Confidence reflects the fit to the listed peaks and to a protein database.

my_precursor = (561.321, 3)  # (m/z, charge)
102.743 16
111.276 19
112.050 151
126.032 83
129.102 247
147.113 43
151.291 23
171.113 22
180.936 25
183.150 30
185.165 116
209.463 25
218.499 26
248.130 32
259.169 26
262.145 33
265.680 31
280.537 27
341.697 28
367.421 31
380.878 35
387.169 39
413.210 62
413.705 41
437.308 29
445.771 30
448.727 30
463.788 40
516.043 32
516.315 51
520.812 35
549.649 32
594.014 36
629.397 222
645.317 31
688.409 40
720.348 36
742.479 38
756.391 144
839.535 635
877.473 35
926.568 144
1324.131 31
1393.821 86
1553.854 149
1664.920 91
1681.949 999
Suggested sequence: KGDEPTKSPILQQLK
Match probability: 99%
Mods: none
Chemical formula: C74H128N20O24
Calculated mass: 1680.9410 Da
Share of listed intensity explained: 67%
Backbone bonds with an ion: 7 of 14
Measured neutral mass: 1680.941 Da
What each peak is: 129.102 -> y1-H2O, 147.113 -> y1, 413.210 -> b8-H2O²⁺, 413.705 -> b8-NH3²⁺, 463.788 -> y8²⁺, 516.315 -> y4, 629.397 -> y5, 742.479 -> y6, 756.391 -> b7, 839.535 -> y7, 926.568 -> y8, 1553.854 -> y14, 1681.949 -> prec

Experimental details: organism=Exaiptasia diaphana. Sample conditions: material: whole anemones; extract: TiO2 phosphopeptide enrichment after high pH fractionation. Protease used: trypsin. Fragment m/z values are singly charged equivalents where a charge could be assigned, and as recorded otherwise.